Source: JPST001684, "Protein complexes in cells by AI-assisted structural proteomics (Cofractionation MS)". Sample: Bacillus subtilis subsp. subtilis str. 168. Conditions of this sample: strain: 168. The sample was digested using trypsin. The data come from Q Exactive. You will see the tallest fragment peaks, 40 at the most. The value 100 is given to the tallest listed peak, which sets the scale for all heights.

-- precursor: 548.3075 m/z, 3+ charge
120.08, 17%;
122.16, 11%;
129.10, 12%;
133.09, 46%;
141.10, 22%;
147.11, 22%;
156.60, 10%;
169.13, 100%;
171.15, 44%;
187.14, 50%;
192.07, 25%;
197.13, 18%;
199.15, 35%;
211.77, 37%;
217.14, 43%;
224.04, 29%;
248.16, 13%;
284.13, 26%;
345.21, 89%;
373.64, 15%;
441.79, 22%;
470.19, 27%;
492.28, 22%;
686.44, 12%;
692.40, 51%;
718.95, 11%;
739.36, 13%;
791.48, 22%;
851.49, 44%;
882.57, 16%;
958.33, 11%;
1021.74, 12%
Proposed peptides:
1. VVAPADGEIVSIFPTK - 99%
Mods: none | Elemental formula: C76H123N17O23 | Mass error: +1.8 ppm | Intensity explained: 42% | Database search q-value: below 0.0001 | Protein: PTS system glucosamine-specific EIICBA component (gamP, P39816) | Protein positions: 536-551 | Organism: Bacillus subtilis | Precursor neutral mass: 1641.901 Da
Identified fragments: F immonium (120.08) | y1-18 (129.10) | y1 (147.11) | a2 (171.15) | b2 (199.15) | y2 (248.16) | int. PAD (284.13) | y3 (345.21) | int. PADGE (470.19) | y4 (492.28) | y6 (692.40) | b8 (739.36) | y7 (791.48)